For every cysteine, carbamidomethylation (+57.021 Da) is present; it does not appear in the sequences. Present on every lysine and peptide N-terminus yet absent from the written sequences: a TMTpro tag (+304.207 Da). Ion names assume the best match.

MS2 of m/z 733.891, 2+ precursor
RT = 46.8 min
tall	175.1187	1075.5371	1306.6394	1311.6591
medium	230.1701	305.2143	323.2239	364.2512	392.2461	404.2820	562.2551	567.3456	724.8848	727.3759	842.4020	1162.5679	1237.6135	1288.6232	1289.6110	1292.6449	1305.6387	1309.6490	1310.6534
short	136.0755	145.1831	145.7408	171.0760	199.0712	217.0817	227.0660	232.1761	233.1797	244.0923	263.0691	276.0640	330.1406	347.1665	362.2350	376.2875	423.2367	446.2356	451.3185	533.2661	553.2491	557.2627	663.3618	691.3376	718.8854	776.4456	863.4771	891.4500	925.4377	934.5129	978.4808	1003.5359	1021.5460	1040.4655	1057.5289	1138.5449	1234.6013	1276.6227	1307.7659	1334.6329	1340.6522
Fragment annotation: y1 +R 175.1187, y3 +GD 347.1665, y4 +V 446.2356, y5 +S 533.2661, y7 +SA 691.3376, y9 +SL 891.4500, y10 +S 978.4808, y11 +P 1075.5371, b1 +S 392.2461, b4 +PSS 663.3618, b5 +L 776.4456, b6 +S 863.4771, b7 +A 934.5129, b8 +S 1021.5460, y3-NH3 330.1406, y11-H2O 1057.5289, b8-H2O 1003.5359, a1 364.2512, prec-H2O^2 724.8848, cleaved tag 305.2143
Ranked matches:
  SPSSLSASVGDR, probability 99%
Mods: only the fixed ones
Chemical formula: C54[13C]7H104N16[15N]2O23
Share of listed intensity explained: 31%
Bonds covered: 10 of 11
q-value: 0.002

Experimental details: organism=Homo sapiens. Enzymatic digestion was performed using trypsin. Precursors were fragmented using HCD; instrument: Orbitrap Exploris 480.